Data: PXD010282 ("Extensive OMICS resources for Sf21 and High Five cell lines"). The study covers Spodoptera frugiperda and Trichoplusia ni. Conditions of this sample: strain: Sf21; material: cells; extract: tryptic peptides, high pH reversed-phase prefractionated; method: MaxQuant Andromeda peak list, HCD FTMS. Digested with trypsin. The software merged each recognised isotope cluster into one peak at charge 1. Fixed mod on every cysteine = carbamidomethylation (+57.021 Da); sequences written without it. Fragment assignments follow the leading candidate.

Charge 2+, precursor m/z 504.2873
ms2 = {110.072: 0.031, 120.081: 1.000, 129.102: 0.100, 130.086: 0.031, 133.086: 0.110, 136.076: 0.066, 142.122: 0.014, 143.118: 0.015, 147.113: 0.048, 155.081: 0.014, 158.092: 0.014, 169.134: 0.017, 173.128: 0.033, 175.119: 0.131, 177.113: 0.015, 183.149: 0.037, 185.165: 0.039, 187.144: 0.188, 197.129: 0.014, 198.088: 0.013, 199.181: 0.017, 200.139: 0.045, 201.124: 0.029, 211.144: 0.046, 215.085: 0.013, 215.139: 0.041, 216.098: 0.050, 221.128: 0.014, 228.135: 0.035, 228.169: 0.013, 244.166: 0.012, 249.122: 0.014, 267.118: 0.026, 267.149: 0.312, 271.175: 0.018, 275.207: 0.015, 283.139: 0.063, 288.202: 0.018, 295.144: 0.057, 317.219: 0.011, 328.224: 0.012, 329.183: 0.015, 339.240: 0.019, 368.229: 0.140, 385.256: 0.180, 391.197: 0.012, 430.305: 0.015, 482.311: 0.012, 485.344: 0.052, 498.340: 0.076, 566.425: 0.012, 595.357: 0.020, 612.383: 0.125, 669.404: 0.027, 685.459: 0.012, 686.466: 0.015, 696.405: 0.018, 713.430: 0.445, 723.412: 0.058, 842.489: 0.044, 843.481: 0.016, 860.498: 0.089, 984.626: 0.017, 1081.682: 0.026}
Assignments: 175.119 y1; 288.202 y2; 385.256 y3; 498.340 y4; 612.383 y5; 713.430 y6; 860.498 y7; 295.144 b2; 158.092 y1-NH3; 271.175 y2-NH3; 368.229 y3-NH3; 595.357 y5-NH3; 696.405 y6-NH3; 842.489 y7-H2O; 267.149 a2; 183.149 internal LP-CO; 198.088 internal TN-H2O; 200.139 internal NL-CO; 211.144 internal LP; 216.098 internal TN; 221.128 internal FT-CO; 228.135 internal NL; 249.122 internal FT; 329.183 internal TNL; 120.081 imm. F
Top candidate: FFTNLPLR
Posterior probability: 0.90
Competing matches: FFTNIPLR 0.10
I/L variants: identical fragment masses.
PTMs: none | Chemical formula: C49H74N12O11 | Monoisotopic mass: 1006.5600 Da | Backbone bonds with an ion: 7 of 7 | Neutral mass: 1006.560 Da